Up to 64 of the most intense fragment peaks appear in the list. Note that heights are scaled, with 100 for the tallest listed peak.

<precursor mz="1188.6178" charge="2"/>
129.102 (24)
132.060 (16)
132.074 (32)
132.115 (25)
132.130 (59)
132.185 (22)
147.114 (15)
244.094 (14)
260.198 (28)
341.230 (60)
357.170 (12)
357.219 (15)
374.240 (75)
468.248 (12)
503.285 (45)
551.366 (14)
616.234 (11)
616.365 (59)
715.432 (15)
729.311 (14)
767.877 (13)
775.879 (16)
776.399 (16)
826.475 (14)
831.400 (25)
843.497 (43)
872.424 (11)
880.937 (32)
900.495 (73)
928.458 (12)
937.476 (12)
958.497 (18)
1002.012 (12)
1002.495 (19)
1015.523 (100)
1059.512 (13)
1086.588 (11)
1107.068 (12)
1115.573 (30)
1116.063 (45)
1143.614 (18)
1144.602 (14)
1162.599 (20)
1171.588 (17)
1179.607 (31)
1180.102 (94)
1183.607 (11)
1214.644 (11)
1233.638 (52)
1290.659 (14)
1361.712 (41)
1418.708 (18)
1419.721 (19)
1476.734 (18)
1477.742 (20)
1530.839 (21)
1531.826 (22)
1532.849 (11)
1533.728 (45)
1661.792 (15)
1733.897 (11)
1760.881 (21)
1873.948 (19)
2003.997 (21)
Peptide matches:
#1 ALRPLSFDDFAGQDQVLENLK [0.99]
Modified residues: none
Elemental formula: C106H166N28O34
Precursor error: +3.8 ppm
Matched intensity: 73%
Bond coverage: 15 of 20
Organism: Cellulophaga lytica
Residues whose order the peaks leave open: A1-R3, P4-L5, S6-D8
Fragment ions: 1015.523 b9 | 1180.102 precursor-NH3++ | 374.240 y3 | 900.495 b8 | 341.230 b3 | 616.365 y5 | 1233.638 b11 | 1533.728 b14 | 503.285 y4 | 843.497 y7 | 1361.712 y12 | 880.937 b16++ | 1179.607 precursor-H2O++ | 1115.573 b20++ | 260.198 y2 | 831.400 b15++ | 129.102 y1-H2O | 1760.881 b16 | 1477.742 y13 isotope | 1162.599 b10 | 1419.721 b13 isotope | 1873.948 b17 | 1418.708 b13 | 1476.734 y13 | 1143.614 y10 | 715.432 y6 | 147.114 y1 | 1661.792 b15 | 357.219 y3-NH3 | 1144.602 y20-NH3++ | 244.094 int QD | 551.366 b5 | 1290.659 b12 | 826.475 y7-NH3 | 937.476 b17++ | 1002.012 b18++ | 928.458 b17-H2O++ | 1107.068 b20-NH3++ | 1086.588 y9 | 1214.644 y11 | 872.424 b16-NH3++

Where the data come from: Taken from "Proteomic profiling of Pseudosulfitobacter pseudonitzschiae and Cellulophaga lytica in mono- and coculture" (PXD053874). Organisms in this study: Cellulophaga lytica and Pseudosulfitobacter pseudonitzschiae. Conditions of this sample: material: cells from agar colonies; medium: RMAR agar (1.2% agar). The peptides come from proteins digested with trypsin. For these measurements the instrument was Orbitrap Exploris 480 and fragmentation was done by HCD.